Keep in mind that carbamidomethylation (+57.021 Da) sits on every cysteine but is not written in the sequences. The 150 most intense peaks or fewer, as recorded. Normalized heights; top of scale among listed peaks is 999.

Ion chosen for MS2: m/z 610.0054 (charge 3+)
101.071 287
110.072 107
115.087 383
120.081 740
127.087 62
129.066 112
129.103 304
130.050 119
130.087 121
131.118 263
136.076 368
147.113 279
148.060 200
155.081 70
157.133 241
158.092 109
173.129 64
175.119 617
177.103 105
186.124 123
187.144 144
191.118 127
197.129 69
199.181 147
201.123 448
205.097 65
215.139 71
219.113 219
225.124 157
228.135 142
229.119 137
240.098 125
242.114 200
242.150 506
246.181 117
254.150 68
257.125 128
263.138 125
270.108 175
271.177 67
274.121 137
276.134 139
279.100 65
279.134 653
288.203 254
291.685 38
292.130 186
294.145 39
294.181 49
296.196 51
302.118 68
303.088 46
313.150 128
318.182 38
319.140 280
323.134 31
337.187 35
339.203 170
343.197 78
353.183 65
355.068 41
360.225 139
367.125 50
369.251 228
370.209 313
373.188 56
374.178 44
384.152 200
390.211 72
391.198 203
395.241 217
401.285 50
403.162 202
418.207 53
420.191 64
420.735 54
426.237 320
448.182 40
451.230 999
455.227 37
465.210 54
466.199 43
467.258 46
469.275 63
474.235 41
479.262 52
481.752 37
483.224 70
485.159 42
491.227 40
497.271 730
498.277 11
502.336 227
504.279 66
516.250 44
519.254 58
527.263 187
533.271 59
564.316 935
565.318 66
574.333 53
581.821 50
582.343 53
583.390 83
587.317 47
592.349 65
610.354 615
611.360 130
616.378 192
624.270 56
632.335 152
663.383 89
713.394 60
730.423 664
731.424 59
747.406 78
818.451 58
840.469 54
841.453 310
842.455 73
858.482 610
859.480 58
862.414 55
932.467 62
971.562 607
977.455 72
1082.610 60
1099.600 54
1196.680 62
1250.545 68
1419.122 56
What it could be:
  LQQYVPQLQNNTILR [99%]
Mods: none; Molecular formula: C81H134N24O24; Cleavages seen: 12 of 14; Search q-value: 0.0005; Protein match: Eukaryotic translation initiation factor 3 subunit A (Eif3a, P23116); Protein's organism: Mus musculus; Precursor neutral mass: 1826.994 Da; Specificity: one end was not made by the enzyme; Residues the ladder does not order: L1-Q2, P6-Q7
Matched peaks: 101.071 = immonium Q, 136.076 = immonium Y, 158.092 = y1-NH3, 175.119 = y1, 225.124 = b2-NH3, 242.150 = b2, 271.177 = y2-NH3, 288.203 = y2, 339.203 = internal PQL, 353.183 = b3-NH3, 370.209 = b3, 391.198 = internal QYV, 401.285 = y3, 420.191 = internal QQY, 420.735 = y7-H2O^2, 502.336 = y4, 516.250 = b4-NH3, 519.254 = internal QQYV, 533.271 = b4, 616.378 = y5, 632.335 = b5, 713.394 = y6-NH3, 730.423 = y6, 731.424 = y6 isotope, 840.469 = y7-H2O, 841.453 = y7-NH3, 842.455 = y7-NH3 isotope, 858.482 = y7, 859.480 = y7 isotope, 971.562 = y8, 1196.680 = y10

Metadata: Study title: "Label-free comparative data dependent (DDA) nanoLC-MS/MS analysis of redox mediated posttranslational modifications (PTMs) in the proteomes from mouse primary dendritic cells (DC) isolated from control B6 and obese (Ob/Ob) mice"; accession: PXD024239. The sample is from Mus musculus. Cleavage enzyme: trypsin. Analysis was carried out on Q Exactive HF.